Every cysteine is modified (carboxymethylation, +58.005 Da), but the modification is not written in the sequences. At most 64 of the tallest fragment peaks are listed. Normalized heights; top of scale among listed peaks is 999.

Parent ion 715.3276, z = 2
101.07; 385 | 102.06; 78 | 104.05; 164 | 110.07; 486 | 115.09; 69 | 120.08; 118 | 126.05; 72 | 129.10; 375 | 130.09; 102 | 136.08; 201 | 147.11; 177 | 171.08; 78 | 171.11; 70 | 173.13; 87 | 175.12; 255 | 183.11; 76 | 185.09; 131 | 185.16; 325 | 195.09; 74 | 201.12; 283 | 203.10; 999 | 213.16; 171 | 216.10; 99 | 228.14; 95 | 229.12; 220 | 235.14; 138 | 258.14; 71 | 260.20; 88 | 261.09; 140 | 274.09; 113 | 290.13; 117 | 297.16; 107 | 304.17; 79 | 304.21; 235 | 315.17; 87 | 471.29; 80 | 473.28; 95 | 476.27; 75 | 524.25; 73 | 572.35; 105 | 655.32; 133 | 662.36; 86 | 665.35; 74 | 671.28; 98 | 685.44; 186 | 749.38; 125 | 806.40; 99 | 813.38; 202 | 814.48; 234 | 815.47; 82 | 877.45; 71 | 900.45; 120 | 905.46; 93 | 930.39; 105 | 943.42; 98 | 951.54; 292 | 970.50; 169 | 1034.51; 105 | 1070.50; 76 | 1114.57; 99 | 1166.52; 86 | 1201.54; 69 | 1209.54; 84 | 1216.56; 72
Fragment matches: imm Q at 101.07; a1 at 102.06; imm M at 104.05; imm Y at 136.08; y1 at 175.12; a2 at 201.12; b2 at 229.12; y5 at 655.32; y6-CH4SO at 662.36; y7 at 813.38; y8-CH4SO at 877.45; y9 at 1070.50; y10 at 1201.54
Hits:
1) EVMEQSAGIM[Oxidation]YR (confidence 0.90)
PTMs: oxidation on M10 | Mass error: +2.0 ppm | Matched intensity: 23% | Backbone bonds with an ion: 5 of 11 | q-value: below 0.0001 | Measured neutral mass: 1428.641 Da

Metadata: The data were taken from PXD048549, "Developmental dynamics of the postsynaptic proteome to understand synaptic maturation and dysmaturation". Species listed for the study: Callithrix jacchus and Mus musculus. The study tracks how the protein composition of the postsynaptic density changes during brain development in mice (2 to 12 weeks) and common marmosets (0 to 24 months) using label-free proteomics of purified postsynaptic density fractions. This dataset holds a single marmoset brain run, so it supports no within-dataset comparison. The sample: health: normal; time: adult; extract: postsynaptic density fraction. Proteolysis: trypsin. Fragmentation by HCD; spectra measured on Q Exactive HF-X.